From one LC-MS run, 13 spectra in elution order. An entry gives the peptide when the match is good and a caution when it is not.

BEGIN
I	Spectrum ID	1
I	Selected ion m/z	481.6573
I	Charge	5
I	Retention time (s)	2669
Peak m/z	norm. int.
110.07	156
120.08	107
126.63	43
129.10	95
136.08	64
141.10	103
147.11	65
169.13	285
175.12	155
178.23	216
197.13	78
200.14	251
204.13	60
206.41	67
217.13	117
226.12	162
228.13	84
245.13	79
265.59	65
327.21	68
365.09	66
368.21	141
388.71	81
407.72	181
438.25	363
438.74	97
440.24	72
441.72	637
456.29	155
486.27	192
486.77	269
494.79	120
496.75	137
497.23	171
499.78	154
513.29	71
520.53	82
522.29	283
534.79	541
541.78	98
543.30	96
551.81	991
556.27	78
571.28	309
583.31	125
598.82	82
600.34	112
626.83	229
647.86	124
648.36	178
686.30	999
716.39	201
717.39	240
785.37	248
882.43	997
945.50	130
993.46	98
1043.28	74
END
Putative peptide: NLVLHSARPGGPPPQPVDMQHR picked at isotope +1
How sure: 99%
Formula: C104H167N35O29S
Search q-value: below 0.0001
Neutral mass: 2403.250 Da (M+1 peak)
Residues the ladder does not order: N1-L2, L4-A7, R8-P9, P13-Q15, Q20-H21
Marked peaks: 686.30 [y(5)+]; 882.43 [y(7)+]; 551.81 [b(11)++]; 441.72 [y(7)++]; 571.28 [y(4)+]; 169.13 [int(PV-CO)]; 486.77 [b(9)-NH3++ isotope]; 200.14 [a(2)+]; 785.37 [y(6)+]; 486.27 [b(9)-NH3++]; 497.23 [y(8)-NH3++]; 226.12 [int(PQ)]; 110.07 [imm H]; 175.12 [y(1)+]; 368.21 [b(7)++]; 496.75 [y(8)-H2O++]; 494.79 [b(9)++]; 600.34 [b(12)++]; 993.46 [y(8)-NH3+]; 543.30 [b(11)-NH3++]; 228.13 [b(2)+]; 197.13 [int(PV)]; 440.24 [y(3)+]; 327.21 [b(3)+]

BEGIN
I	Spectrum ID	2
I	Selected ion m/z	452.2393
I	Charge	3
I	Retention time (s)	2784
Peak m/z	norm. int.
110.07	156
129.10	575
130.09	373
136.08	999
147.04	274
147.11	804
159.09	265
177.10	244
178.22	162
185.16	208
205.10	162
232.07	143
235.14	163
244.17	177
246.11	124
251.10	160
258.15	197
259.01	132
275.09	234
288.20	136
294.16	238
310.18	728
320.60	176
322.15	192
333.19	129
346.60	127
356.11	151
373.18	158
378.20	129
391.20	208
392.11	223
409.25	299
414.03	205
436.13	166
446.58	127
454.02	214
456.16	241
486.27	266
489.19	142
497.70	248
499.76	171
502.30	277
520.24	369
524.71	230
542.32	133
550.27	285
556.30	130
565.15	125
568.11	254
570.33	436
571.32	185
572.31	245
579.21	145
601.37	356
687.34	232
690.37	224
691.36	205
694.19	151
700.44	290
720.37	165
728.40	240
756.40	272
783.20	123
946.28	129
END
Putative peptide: no reliable match
Neutral mass: 1353.696 Da

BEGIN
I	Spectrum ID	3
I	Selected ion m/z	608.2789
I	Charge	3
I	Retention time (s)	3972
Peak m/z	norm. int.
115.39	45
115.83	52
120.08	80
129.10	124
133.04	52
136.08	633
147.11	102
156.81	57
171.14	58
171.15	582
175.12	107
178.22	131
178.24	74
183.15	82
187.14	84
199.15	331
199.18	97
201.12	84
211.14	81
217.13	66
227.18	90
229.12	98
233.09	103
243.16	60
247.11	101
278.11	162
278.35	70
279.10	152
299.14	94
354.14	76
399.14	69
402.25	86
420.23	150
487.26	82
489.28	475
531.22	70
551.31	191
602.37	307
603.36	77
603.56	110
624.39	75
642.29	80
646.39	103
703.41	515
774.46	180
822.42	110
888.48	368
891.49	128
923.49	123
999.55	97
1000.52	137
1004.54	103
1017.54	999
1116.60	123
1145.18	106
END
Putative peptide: YDMITDC(+57.02)GYTISQVR picked at isotope +1
How sure: 99%
Formula: C77H120N20O27S2
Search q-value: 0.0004
Neutral mass: 1821.815 Da (M+1 peak)
Residues the ladder does not order: Y1-D2, M3-C7, G8-Y9, Q13-V14
Marked peaks: 136.08 [imm Y]; 703.41 [y(6)+]; 489.28 [y(4)+]; 602.37 [y(5)+]; 279.10 [b(2)+]; 923.49 [y(8)+]; 175.12 [y(1)+]; 402.25 [y(3)+]; 133.04 [imm C(cam)]

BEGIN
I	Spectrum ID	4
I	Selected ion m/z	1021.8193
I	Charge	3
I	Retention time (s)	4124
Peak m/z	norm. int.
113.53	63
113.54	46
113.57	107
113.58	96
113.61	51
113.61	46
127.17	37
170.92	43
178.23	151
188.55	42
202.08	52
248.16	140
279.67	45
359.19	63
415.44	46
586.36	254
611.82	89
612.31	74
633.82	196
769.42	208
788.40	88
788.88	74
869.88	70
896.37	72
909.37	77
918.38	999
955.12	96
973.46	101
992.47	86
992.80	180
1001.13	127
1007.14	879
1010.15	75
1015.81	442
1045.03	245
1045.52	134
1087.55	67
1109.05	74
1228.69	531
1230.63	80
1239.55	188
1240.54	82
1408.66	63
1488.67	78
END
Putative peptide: SNC(+57.02)DQLEKPSVETPPDPTFTPVPIQTK with a calcium ion in place of two protons (+37.947 Da); the site is not settled
How sure: 40%
Other candidates: none of these (60%)
Neutral mass: 3062.436 Da
Marked peaks: 918.38 [b(16)++]; 1228.69 [y(11)+]; 1015.81 [parent-H2O+++]; 586.36 [y(5)+]; 1045.03 [y(19)++]; 1239.55 [b(22)++]; 992.80 [y(26)+++]; 248.16 [y(2)+]; 788.40 [y(14)++]; 1488.67 [b(13)+]; 909.37 [b(16)-H2O++]; 1109.05 [y(20)++]; 359.19 [y(3)-NH3+]; 1408.66 [b(25)++]; 202.08 [b(2)+]

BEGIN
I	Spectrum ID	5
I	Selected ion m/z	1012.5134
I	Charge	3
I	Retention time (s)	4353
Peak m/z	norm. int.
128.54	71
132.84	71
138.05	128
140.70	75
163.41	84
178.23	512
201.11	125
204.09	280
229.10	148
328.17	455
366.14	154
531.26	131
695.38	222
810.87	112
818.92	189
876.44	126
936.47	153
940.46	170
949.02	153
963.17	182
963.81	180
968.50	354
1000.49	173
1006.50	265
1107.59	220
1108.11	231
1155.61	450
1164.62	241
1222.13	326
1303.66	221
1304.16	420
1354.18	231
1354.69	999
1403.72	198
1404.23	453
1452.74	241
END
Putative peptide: MPVTYDNGFLFIHTDKPVYTPHQSVK picked at isotope +1
How sure: 90%
Formula: C141H208N34O39S
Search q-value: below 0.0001
Neutral mass: 3034.518 Da (M+1 peak)
Residues the ladder does not order: G8-L10, F11-I12, H13-K16, P17-T20, P21-K26
Marked peaks: 1354.69 [y(23)++ isotope]; 328.17 [b(3)+]; 1404.23 [y(24)++ isotope]; 1155.61 [y(10)+]; 1304.16 [y(22)++ isotope]; 968.50 [y(25)+++]; 1222.13 [y(21)++]; 1006.50 [parent-NH3+++]; 1164.62 [y(20)++]; 1354.18 [y(23)++]; 695.38 [y(6)+]; 1303.66 [y(22)++]; 1107.59 [y(19)++]; 1403.72 [y(24)++]; 818.92 [y(14)++]; 940.46 [b(16)++]; 949.02 [y(16)++]; 229.10 [b(2)+]; 201.11 [a(2)+]

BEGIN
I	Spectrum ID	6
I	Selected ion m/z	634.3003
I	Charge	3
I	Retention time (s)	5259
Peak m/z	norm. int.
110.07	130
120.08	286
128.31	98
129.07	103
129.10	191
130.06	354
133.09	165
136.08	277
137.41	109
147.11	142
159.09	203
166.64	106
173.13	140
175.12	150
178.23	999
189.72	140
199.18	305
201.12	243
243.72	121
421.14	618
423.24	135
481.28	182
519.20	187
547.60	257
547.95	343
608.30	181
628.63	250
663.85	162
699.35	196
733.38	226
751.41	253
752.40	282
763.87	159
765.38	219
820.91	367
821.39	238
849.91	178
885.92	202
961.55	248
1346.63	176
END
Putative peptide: MENAELDVPIQSIFTR plus a calcium ion in place of two protons (+37.947 Da), site not determined
How sure: 40%
Other candidates: none of these (60%)
Neutral mass: 1899.879 Da
Marked peaks: 820.91 [y(14)++]; 120.08 [imm F]; 547.60 [y(14)+++]; 751.41 [y(6)+]; 628.63 [parent-NH3+++]; 961.55 [y(8)+]; 481.28 [y(8)++]; 663.85 [y(11)++]; 763.87 [y(13)++]; 175.12 [y(1)+]; 423.24 [y(3)+]

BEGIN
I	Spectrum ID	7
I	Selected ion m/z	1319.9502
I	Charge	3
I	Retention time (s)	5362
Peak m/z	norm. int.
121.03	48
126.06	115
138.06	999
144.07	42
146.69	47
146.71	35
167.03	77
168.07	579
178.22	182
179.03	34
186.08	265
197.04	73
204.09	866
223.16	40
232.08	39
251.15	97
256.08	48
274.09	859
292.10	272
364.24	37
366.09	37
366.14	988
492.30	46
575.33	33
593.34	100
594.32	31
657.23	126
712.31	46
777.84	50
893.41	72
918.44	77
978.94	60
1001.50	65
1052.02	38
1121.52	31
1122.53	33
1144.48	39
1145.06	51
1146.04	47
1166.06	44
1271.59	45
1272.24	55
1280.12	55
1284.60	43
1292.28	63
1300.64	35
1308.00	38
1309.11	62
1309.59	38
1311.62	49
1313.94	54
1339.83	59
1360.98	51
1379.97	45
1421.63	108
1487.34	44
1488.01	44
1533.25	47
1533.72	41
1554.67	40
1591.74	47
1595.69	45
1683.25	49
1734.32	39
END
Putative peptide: HLIQTPSGC(+57.02)GEQ(+0.98)NMIGMTPTVIAVHYLDSTDQWEK
How sure: 70%
Other candidates: HLIQTPSGC(+57.02)GEQN(+0.98)MIGMTPTVIAVHYLDSTDQWEK (10%); none of these (20%)
Neutral mass: 3956.829 Da
Marked peaks (top candidate): 1421.63 [y(11)+]; 593.34 [b(5)+]; 251.15 [b(2)+]; 893.41 [y(7)+]; 1001.50 [y(17)++]; 978.94 [b(18)++]; 1313.94 [parent-H2O+++]; 777.84 [b(14)++]; 1683.25 [y(30)++]; 1591.74 [y(13)+]; 1146.04 [y(20)++]; 1533.25 [b(28)++]; 712.31 [b(13)++]; 492.30 [b(4)+]; 1284.60 [y(10)+]; 1554.67 [b(14)+]; 223.16 [a(2)+]; 1309.59 [b(12)+]; 1052.02 [y(18)++]; 364.24 [b(3)+]; 1122.53 [y(9)+ isotope]; 575.33 [b(5)-H2O+]; 1121.52 [y(9)+]

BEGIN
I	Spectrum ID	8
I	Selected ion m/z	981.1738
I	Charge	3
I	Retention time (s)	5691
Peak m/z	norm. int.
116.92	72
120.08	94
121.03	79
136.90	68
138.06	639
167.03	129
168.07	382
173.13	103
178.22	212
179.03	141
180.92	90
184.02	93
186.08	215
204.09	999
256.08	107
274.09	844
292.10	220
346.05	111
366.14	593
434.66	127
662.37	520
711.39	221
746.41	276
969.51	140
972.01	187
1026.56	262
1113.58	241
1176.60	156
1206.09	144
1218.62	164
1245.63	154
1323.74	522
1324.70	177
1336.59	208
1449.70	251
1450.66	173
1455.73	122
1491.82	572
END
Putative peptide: FPQPIQSFSSGC(+57.02)IPAPLSGPIDVLAEGR picked at isotope +1
How sure: 60%
Other candidates: none of these (40%)
Neutral mass: 2940.500 Da (M+1 peak)
Marked peaks: 1491.82 [y(15)+]; 1323.74 [y(13)+]; 662.37 [y(13)++]; 746.41 [y(15)++]; 1026.56 [y(10)+]; 1449.70 [b(13)+]; 1113.58 [y(11)+]; 711.39 [b(6)+]; 1336.59 [b(12)+]; 120.08 [imm F]

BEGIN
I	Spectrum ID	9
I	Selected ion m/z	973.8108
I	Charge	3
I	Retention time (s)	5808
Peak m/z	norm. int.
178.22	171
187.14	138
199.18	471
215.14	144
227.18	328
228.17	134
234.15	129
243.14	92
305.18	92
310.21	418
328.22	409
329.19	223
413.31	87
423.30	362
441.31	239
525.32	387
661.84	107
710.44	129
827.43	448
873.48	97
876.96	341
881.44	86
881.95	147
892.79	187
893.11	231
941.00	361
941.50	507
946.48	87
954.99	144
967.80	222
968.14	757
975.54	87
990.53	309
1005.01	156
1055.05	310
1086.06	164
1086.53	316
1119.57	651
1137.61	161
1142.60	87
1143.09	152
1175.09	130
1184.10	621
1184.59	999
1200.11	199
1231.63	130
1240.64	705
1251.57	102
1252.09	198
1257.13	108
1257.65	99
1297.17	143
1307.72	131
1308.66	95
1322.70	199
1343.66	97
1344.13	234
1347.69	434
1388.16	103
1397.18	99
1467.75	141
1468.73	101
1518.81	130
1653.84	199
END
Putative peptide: EDYLDIYVFGVGPLVNQENINALASK plus a calcium ion in place of two protons (+37.947 Da), site not determined
How sure: 30%
Other candidates: GNFSSFMQKEIFEQPESVVNTMRGR picked at isotope +1 (25%); none of these (45%)
Neutral mass: 2918.411 Da
Marked peaks (top candidate): 968.14 [parent-NH3+++]; 967.80 [parent-H2O+++]; 1200.11 [y(22)++]; 1086.06 [y(20)++]; 881.95 [y(17)++ isotope]; 954.99 [y(18)++]; 234.15 [y(2)+]; 1468.73 [b(13)+]; 305.18 [y(3)+]; 946.48 [y(18)-NH3++]; 1142.60 [y(21)++]; 881.44 [y(17)++]

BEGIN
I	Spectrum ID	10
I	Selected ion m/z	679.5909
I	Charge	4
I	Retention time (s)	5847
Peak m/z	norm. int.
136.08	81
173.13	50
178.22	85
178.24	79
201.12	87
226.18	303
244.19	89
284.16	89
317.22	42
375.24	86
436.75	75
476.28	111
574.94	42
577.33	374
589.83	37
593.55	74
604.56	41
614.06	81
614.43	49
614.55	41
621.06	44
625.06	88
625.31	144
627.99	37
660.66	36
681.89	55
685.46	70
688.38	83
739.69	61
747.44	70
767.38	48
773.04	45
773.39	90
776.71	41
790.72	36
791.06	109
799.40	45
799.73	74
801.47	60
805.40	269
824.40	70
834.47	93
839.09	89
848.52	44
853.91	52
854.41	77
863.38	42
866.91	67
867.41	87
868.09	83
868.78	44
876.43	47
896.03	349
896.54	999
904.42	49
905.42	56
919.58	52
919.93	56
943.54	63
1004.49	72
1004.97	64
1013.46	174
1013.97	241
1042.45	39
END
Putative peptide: LSTPTYGDLNHLVSLTMSGITTSLR with a calcium ion in place of two protons (+37.947 Da) (unlocalised)
How sure: 40%
Other candidates: none of these (60%)
Neutral mass: 2714.334 Da
Marked peaks: 577.33 [y(5)+]; 805.40 [y(22)+++]; 1013.97 [b(19)++ isotope]; 1013.46 [b(19)++]; 476.28 [y(4)+]; 834.47 [y(8)+]; 284.16 [b(3)-H2O+]; 839.09 [y(23)+++]; 867.41 [b(16)-NH3++]; 201.12 [b(2)+]; 375.24 [y(3)+]; 868.09 [y(24)+++]; 136.08 [imm Y]; 747.44 [y(7)+]; 866.91 [b(16)-H2O++]; 1004.97 [b(19)-NH3++]; 173.13 [a(2)+]; 773.04 [y(21)+++]

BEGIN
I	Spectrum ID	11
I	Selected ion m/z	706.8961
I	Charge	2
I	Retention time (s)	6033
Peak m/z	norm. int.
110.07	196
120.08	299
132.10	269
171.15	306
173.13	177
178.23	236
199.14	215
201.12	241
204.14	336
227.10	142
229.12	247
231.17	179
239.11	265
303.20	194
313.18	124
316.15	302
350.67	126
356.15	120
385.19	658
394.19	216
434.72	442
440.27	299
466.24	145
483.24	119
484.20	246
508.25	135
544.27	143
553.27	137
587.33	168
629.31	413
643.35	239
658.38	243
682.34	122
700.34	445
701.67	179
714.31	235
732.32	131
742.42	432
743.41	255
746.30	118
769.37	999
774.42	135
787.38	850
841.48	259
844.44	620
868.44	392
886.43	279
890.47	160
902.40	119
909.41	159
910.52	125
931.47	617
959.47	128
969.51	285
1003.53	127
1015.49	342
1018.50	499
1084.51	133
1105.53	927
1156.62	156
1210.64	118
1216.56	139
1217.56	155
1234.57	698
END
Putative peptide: IAQLWLEDLAGLA
How sure: 30%
Other candidates: none of these (70%)
Neutral mass: 1411.778 Da
Marked peaks: 969.51 [b(8)+]; 313.18 [b(3)+]; 1210.64 [b(11)+]

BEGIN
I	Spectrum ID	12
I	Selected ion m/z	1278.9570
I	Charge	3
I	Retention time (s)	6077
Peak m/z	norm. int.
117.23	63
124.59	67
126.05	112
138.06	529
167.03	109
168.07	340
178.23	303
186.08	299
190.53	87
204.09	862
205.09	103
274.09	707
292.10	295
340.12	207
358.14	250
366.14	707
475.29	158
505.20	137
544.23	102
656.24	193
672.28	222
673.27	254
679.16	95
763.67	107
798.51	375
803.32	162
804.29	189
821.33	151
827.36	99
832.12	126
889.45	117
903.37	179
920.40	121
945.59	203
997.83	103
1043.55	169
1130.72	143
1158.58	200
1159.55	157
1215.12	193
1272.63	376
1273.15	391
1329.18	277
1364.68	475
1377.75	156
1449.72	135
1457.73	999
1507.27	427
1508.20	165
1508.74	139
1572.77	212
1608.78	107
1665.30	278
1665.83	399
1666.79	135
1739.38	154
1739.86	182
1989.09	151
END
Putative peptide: ENNFGGAMVWAIDLDDFTGTFC(+57.02)NQGKFPLINTLK picked at isotope +1
How sure: 90%
Formula: C173H257N43O52S2
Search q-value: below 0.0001
Neutral mass: 3833.849 Da (M+1 peak)
Residues the ladder does not order: E1-N3, G5-A7, F17-Q24, G25-K26, P28-I30, N31-K34
Marked peaks: 1457.73 [y(25)++]; 1364.68 [y(24)++]; 1507.27 [y(26)++]; 1272.63 [y(22)++]; 798.51 [y(7)+]; 1665.30 [y(30)++]; 1329.18 [y(23)++]; 673.27 [b(7)-NH3+]; 358.14 [b(3)+]; 672.28 [b(7)-H2O+]; 1572.77 [y(27)++]; 340.12 [b(3)-H2O+]; 945.59 [y(8)+]; 1158.58 [y(20)++]; 1215.12 [y(21)++]; 804.29 [b(8)-NH3+]; 903.37 [b(9)-NH3+]; 1043.55 [y(18)++]; 803.32 [b(8)-H2O+]; 475.29 [y(4)+]; 821.33 [b(8)+]; 1130.72 [y(10)+]; 505.20 [b(4)+]; 920.40 [b(9)+]; 544.23 [b(5)-H2O+]

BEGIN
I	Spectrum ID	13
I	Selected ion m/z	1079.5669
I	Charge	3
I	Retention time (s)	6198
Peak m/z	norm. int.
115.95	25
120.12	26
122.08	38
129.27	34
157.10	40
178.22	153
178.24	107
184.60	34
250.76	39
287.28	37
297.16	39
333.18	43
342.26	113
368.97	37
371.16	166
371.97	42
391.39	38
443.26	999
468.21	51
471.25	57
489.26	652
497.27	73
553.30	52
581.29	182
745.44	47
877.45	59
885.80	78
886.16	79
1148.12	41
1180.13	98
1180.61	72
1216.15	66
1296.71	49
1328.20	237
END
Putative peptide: SPADPIPQAPAM(+15.99)SIETTAYGLLHLLLWEGK picked at isotope +1
How sure: 60%
Other candidates: none of these (40%)
Neutral mass: 3235.679 Da (M+1 peak)
Marked peaks: 1328.20 [y(24)++]; 581.29 [b(6)+]; 371.16 [b(4)+]; 1180.13 [y(21)++]; 877.45 [b(9)+]; 553.30 [a(6)+]; 468.21 [b(5)+]; 333.18 [y(3)+]; 1148.12 [y(21)-CH4SO++]; 157.10 [a(2)+]; 297.16 [int(PQA)]

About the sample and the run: Digest: trypsin. How were the spectra acquired? On Orbitrap Fusion Lumos, using HCD.